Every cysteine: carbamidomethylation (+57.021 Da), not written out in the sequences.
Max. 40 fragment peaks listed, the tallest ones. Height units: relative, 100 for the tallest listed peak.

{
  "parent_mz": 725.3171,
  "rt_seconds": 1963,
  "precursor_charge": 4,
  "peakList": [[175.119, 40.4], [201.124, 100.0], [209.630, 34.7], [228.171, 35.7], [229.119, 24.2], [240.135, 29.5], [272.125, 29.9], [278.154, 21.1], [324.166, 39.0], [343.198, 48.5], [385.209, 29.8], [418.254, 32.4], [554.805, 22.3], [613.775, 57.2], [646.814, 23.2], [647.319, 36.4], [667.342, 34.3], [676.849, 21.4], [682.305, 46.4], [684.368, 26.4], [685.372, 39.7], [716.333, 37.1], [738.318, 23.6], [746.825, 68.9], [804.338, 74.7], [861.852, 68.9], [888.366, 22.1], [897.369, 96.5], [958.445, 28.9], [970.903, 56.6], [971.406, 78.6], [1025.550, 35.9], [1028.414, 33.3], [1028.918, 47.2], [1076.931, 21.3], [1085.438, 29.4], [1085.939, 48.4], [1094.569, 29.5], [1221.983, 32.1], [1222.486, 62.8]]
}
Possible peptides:
1) VKDIGSENDFADDEHSTFEDNDSRR 0.99
Modified residues: none
Formula: C118H176N36O50
Calculated mass: 2897.2336 Da
Bonds covered: 15 of 24
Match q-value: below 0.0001
Protein match: Sodium channel protein type 2 subunit alpha (Scn2a, B1AWN6)
Taxon: Mus musculus
Neutral mass: 2897.239 Da
Residues the ladder does not order: V1-K2, G5-E7, S16-D20, N21-D22, S23-R24
Identified fragments: 175.119 y1 | 201.124 internal DI-CO | 209.630 y3++ | 228.171 b2 | 229.119 internal DI | 324.166 y5++ | 343.198 b3 | 418.254 y3 | 613.775 y10++ | 647.319 y5 | 682.305 y11++ | 738.318 y12-NH3++ | 746.825 y12++ | 804.338 y13++ | 861.852 y14++ | 888.366 y15-H2O++ | 897.369 y15++ | 958.445 b9 | 970.903 y16++ | 971.406 y16++ iso1 | 1028.414 y17++ | 1028.918 y17++ iso1 | 1076.931 y18-NH3++ | 1085.438 y18++ | 1085.939 y18++ iso1 | 1221.983 y21++ | 1222.486 y21++ iso1

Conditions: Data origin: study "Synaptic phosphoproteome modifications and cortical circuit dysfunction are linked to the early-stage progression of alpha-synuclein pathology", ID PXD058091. Organism of origin: Mus musculus. The sample: strain: C57; material: sensorimotor cortex homogenate; treatment: alpha-synuclein preformed fibrils; time: 3 months post-injection; extract: phosphopeptide enrichment (PolyMAC). Cleavage enzyme: trypsin. Instrument: Orbitrap Fusion Lumos, HCD.